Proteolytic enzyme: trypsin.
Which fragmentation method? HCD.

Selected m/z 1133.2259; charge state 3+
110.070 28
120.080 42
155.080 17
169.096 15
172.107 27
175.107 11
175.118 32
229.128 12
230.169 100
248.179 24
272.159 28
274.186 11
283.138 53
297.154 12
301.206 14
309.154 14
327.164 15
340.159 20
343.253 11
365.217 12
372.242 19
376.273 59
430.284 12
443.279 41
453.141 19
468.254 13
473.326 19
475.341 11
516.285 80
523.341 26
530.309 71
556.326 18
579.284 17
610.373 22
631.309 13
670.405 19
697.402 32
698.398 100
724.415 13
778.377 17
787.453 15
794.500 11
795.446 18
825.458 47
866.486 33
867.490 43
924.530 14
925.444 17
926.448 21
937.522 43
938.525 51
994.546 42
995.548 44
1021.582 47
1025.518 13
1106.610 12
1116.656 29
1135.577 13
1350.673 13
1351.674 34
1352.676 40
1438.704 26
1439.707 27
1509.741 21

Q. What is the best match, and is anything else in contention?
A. [+229.1629]-AAASPAPAAGPGQMSFTFASPTQVFFDGANVR 99%

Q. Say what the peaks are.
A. {"120.080": "imm(F)", "175.118": "y_1+", "230.169": "intact tag", "274.186": "y_2+", "283.138": "int. PGQ", "297.154": "int. PAAG", "301.206": "b_1+", "309.154": "int. PTQ-H2O", "327.164": "int. PTQ", "340.159": "int. GPGQ", "372.242": "b_2+", "443.279": "b_3+", "516.285": "y_5+", "530.309": "b_4+", "631.309": "y_6+", "670.405": "a_6+", "698.398": "b_6+", "778.377": "y_7+", "795.446": "b_7+", "866.486": "b_8+", "925.444": "y_8+", "937.522": "b_9+", "938.525": "b_9+ M+1", "994.546": "b_10+", "995.548": "b_10+ M+1", "1350.673": "y_12+"}

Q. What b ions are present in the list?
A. b1, b2, b3, b4, b6, b7, b8, b9 and b10.

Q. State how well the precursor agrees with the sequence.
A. Calculated m/z: 1133.2327; error: -6.0 ppm.

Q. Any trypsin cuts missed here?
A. None were missed.